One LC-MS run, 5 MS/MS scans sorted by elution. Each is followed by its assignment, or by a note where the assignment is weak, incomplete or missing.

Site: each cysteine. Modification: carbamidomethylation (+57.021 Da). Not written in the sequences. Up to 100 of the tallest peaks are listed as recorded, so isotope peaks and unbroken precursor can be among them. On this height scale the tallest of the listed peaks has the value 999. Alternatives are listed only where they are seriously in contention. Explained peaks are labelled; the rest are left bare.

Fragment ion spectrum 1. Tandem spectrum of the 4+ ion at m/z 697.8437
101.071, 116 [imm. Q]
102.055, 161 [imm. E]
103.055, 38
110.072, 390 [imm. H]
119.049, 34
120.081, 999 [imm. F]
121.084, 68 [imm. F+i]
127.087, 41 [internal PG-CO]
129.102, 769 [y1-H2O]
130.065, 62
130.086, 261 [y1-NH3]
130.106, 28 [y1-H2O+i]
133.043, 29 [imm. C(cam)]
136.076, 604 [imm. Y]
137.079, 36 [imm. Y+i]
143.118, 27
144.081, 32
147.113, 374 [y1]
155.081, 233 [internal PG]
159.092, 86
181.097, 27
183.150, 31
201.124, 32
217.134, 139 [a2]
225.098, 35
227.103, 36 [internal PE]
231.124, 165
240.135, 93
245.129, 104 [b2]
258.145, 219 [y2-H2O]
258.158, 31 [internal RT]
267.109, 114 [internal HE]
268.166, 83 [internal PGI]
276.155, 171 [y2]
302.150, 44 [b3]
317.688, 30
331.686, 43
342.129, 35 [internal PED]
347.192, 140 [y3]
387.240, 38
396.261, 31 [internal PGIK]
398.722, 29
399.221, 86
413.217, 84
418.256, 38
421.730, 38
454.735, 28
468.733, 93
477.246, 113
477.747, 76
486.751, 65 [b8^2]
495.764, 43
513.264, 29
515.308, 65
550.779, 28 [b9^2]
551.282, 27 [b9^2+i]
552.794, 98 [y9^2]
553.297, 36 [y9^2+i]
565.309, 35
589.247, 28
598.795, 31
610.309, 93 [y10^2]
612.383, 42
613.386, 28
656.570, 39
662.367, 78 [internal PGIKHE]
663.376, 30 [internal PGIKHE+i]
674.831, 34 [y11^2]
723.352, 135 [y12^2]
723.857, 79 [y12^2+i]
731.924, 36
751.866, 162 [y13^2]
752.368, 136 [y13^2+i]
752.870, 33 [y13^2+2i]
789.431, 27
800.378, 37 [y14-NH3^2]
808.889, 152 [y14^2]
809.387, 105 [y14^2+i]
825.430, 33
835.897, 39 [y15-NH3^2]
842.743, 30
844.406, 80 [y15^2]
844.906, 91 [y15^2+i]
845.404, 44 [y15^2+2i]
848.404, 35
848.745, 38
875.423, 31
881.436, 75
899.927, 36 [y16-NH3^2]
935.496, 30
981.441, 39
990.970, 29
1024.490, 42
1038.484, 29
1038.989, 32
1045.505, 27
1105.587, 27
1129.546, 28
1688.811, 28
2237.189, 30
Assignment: FPGIKHEYQANGPEDLNRTCIAEK with an M+1 precursor
Estimated probability: 95%
Calculated mass: 2786.3446 Da | Explained intensity: 75% | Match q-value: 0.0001 | Measured neutral mass: 2787.346 Da (M+1 peak)

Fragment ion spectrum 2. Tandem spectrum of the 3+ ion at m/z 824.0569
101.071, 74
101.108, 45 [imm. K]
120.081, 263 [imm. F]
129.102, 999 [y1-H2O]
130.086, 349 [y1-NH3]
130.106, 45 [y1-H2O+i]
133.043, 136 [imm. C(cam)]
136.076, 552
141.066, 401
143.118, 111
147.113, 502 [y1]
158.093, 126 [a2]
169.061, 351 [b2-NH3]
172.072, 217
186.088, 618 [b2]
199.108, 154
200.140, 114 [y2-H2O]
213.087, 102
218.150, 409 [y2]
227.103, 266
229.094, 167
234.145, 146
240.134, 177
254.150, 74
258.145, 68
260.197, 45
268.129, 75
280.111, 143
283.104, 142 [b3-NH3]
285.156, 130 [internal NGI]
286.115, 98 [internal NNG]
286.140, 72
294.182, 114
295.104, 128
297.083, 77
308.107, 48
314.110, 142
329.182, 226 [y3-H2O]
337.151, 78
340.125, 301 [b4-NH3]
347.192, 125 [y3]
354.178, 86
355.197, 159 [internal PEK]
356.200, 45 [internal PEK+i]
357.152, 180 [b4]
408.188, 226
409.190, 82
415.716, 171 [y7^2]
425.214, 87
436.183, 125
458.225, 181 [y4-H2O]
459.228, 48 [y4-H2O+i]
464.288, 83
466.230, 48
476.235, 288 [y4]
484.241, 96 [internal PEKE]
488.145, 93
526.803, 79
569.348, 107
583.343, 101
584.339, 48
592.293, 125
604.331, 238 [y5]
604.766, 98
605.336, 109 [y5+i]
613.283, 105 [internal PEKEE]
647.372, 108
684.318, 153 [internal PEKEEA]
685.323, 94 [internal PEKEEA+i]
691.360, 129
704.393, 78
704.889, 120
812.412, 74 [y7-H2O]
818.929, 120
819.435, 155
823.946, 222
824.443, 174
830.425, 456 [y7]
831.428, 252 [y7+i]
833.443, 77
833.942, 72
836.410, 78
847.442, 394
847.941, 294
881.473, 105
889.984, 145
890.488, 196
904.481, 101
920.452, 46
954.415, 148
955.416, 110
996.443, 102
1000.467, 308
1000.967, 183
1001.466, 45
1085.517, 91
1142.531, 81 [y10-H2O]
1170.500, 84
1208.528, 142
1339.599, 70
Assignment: ANNGICFLRFDDTNPEKEEAK with an M+2 precursor
Estimated probability: 65%
Also possible: ANNGICFLRFDDTN[+0.9840]PEKEEAK with an M+1 precursor, 25%
Measured neutral mass: 2469.149 Da (M+2 peak)

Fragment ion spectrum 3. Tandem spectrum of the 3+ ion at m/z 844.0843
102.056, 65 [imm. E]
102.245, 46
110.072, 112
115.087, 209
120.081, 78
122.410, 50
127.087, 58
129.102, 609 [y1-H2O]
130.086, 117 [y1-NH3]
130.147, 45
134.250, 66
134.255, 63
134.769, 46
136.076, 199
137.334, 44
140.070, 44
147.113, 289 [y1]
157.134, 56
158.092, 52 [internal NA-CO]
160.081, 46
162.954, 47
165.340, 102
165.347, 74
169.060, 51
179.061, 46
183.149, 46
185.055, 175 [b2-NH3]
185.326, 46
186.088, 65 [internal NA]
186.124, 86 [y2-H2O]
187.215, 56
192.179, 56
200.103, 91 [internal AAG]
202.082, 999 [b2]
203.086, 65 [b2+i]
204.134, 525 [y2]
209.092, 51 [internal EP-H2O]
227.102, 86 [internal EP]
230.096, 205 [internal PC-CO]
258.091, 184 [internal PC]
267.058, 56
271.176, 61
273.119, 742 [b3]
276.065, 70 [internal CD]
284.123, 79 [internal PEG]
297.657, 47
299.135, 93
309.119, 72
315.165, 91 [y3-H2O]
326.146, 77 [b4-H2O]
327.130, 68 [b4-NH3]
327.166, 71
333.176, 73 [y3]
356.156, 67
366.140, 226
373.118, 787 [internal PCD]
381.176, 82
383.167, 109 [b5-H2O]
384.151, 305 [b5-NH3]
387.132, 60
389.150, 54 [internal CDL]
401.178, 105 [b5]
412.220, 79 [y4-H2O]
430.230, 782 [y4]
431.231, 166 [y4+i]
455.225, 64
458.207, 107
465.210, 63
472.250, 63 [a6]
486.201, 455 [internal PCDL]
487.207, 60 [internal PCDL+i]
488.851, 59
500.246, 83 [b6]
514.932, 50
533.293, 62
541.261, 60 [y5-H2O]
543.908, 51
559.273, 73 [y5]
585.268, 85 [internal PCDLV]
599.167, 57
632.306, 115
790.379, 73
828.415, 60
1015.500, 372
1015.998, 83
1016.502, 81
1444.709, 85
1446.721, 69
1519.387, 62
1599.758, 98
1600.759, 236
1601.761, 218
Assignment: SNAAGVPCDLVTGEERLTVEPEGK with an M+2 precursor
Estimated probability: 90%
Calculated mass: 2527.2224 Da | Explained intensity: 64% | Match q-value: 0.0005 | Measured neutral mass: 2529.231 Da (M+2 peak)

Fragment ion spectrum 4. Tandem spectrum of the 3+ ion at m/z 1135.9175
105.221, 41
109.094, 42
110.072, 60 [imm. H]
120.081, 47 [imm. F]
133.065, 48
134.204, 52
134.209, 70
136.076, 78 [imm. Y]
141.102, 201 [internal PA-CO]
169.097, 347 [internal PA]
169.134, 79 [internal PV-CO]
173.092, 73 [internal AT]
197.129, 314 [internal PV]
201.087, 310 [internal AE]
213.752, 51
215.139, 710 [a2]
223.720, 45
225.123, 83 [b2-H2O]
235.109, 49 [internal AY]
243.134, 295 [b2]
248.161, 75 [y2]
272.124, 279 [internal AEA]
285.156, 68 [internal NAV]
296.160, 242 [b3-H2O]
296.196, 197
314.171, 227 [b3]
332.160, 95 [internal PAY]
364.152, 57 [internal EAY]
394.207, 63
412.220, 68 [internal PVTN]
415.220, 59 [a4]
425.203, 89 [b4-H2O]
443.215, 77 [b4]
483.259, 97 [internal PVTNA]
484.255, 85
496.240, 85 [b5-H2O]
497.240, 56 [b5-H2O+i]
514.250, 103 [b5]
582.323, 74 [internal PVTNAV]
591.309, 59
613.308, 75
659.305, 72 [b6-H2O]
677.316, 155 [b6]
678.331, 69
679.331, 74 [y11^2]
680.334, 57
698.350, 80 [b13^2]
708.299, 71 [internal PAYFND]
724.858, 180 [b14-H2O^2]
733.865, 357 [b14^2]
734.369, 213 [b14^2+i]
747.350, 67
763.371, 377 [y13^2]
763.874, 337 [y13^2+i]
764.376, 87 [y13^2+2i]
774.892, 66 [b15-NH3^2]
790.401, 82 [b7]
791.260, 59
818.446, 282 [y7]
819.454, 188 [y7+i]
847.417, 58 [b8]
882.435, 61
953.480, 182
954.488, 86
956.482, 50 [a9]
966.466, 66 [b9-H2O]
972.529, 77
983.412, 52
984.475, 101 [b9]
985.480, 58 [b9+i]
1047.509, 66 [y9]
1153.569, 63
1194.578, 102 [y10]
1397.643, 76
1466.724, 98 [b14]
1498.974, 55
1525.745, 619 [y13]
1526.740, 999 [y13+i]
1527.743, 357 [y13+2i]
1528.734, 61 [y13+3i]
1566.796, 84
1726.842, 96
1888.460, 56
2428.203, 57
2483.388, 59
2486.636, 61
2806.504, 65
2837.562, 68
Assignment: EIAEAYLGHPVTNAVITVPAYFNDSQRQATK with an M+2 precursor
Estimated probability: 99%
Calculated mass: 3402.7208 Da | Explained intensity: 81% | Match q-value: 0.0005 | Measured neutral mass: 3404.731 Da (M+2 peak)

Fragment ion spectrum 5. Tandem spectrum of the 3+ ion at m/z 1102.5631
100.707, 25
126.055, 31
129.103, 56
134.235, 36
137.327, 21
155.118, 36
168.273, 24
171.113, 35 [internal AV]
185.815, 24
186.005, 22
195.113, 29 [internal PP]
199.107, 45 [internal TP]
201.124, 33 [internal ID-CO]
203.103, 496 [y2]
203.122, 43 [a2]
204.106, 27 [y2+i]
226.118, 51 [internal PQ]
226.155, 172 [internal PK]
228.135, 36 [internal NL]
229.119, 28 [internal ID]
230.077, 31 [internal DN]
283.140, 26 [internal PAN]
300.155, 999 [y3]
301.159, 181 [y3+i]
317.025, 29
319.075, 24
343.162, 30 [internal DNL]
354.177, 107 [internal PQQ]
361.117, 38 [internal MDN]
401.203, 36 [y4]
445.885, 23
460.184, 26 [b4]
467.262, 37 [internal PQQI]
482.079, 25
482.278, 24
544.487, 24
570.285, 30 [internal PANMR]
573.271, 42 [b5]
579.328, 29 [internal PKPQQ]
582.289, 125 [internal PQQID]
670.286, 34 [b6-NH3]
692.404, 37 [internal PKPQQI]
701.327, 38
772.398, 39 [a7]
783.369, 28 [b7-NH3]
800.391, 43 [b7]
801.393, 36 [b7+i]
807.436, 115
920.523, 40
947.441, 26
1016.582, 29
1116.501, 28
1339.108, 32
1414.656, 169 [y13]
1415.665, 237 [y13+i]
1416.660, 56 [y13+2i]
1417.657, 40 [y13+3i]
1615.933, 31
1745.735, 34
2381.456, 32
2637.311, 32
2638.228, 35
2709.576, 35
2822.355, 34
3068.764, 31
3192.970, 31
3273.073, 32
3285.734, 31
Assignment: VMDNLNLPKPQQIDIAVPANMRCGVQTPPS with an M+2 precursor
Estimated probability: 60%
Also possible: none of these, 40%
Measured neutral mass: 3304.667 Da (M+2 peak)

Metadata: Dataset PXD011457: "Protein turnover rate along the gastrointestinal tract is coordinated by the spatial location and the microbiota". The sample was taken from Mus musculus. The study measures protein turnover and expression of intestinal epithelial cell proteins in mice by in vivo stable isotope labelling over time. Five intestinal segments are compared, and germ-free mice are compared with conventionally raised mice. Conditions of this sample: fraction: SAX fraction pH 3. The proteins underwent trypsin digestion. Dissociation method: HCD.